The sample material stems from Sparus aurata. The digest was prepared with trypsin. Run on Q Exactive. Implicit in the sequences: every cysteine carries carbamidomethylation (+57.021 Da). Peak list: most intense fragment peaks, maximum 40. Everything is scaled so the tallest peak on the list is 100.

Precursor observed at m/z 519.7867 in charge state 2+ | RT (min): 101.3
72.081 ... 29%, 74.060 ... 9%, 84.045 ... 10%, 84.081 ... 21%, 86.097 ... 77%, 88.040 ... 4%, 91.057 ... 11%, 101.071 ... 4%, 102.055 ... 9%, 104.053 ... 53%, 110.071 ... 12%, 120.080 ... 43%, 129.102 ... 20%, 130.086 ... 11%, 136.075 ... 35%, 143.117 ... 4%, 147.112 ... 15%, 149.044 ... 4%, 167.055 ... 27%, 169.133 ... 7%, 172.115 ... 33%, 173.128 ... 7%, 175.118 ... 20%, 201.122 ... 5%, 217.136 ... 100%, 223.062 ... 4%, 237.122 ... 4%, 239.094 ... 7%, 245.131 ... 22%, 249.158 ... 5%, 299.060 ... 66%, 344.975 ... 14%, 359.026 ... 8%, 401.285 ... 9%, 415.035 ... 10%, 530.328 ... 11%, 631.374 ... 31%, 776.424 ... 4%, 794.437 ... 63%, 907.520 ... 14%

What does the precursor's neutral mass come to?
Using (m/z − 1.00728) × 2, the mass is 1037.559 Da.

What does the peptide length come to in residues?
8 residues long.

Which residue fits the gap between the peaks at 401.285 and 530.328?
The match is glutamate (E): gap 129.043, residue mass 129.043.

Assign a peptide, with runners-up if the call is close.
MLYTELLR [almost certain, 99%]

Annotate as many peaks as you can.
74.060 (Imm-T) | 84.045 (Imm-E-H2O) | 86.097 (Imm-L/I) | 102.055 (Imm-E) | 104.053 (Imm-M) | 136.075 (Imm-Y) | 175.118 (y1) | 217.136 (a2) | 245.131 (b2) | 401.285 (y3) | 530.328 (y4) | 631.374 (y5) | 776.424 (y6-H2O) | 794.437 (y6) | 907.520 (y7)

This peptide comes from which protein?
NADPH oxidase activator 1 (A0A671WS66), residues 1 to 8.

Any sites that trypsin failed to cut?
Missed cleavages: none.

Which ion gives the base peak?
m/z 217.136, ion a2, the first 2 residues (ML), charge 1+, minus CO.

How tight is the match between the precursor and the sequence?
m/z calculated: 519.7863. Resulting error: +0.9 ppm.